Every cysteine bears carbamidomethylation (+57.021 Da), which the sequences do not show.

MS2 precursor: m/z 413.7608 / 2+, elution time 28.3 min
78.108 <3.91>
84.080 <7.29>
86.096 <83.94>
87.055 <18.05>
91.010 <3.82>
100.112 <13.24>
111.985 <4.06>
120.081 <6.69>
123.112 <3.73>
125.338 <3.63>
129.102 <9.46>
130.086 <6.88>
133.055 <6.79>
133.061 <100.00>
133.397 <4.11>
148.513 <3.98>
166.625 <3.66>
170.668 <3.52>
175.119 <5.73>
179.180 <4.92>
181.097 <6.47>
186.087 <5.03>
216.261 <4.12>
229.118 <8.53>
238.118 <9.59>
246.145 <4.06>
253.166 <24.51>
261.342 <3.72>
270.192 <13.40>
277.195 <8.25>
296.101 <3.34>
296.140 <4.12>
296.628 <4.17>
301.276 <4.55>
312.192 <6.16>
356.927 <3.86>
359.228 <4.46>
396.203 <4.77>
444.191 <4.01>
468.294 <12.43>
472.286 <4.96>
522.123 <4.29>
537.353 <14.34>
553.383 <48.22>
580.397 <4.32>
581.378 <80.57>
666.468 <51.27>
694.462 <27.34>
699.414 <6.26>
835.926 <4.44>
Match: LRPTLIN
Probability: 85%
Alternative assignments: something unlisted (prob. 15%)
PTMs: none | Elemental formula: C37H67N11O10 | Monoisotopic mass: 825.5072 Da | Backbone bonds with an ion: 4 of 6 | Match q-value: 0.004 | Order not shown by the fragments: L1-R2, P3-T4
Interpreted peaks: Imm-L/I = 86.096 | Imm-N = 87.055 | y1 = 133.061 | y2-NH3 = 229.118 | y2 = 246.145 | b2-NH3 = 253.166 | b2 = 270.192 | internal PTL = 312.192 | y3 = 359.228 | b4 = 468.294 | a5 = 553.383 | b5 = 581.378 | a6 = 666.468 | b6 = 694.462

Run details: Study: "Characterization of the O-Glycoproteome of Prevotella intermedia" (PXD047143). The sample was obtained from Prevotella intermedia ATCC 25611 = DSM 20706. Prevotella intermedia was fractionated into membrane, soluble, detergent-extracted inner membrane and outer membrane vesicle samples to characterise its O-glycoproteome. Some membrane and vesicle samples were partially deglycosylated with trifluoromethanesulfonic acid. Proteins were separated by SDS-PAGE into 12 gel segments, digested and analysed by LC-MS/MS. The sample: strain: ATCC 25611. Proteins were digested with trypsin. Source instrument: Orbitrap Fusion Lumos.